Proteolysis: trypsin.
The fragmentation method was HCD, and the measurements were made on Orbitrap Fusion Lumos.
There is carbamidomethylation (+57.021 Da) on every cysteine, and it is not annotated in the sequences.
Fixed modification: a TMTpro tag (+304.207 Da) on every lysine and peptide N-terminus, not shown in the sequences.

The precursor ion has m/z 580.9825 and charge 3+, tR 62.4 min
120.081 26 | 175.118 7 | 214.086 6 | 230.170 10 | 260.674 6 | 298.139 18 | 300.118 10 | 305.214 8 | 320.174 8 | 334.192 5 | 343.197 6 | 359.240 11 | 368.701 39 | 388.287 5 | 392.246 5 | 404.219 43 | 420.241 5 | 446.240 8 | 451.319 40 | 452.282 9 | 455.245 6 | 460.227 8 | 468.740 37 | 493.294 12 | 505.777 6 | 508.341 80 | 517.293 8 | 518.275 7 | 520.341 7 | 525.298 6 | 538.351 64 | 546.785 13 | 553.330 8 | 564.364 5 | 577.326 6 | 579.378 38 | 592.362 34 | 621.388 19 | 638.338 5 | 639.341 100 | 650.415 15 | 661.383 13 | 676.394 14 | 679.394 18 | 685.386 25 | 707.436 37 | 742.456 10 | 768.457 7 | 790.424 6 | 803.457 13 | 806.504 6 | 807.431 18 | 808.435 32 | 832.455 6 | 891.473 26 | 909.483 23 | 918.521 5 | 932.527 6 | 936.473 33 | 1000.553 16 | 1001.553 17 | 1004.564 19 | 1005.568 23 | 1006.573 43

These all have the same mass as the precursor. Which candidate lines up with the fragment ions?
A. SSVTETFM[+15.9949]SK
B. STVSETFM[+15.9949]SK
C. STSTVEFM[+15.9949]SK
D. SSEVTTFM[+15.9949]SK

(B)

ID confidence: 0.99
Peaks accounted for:
538.351,y2
451.319,y1
592.362,b3
808.435,b5
891.473,b6-H2O
120.081,Imm-F
685.386,y3
909.483,b6
621.388,y3-CH4SO
679.394,b4
661.383,b4-H2O
493.294,b2
305.214,tag ion
520.341,y2-H2O
768.457,y4-CH4SO
343.197,y3++
260.674,y2-H2O++
832.455,y4
790.424,b5-H2O
392.246,b1
564.364,a3
334.192,y3-H2O++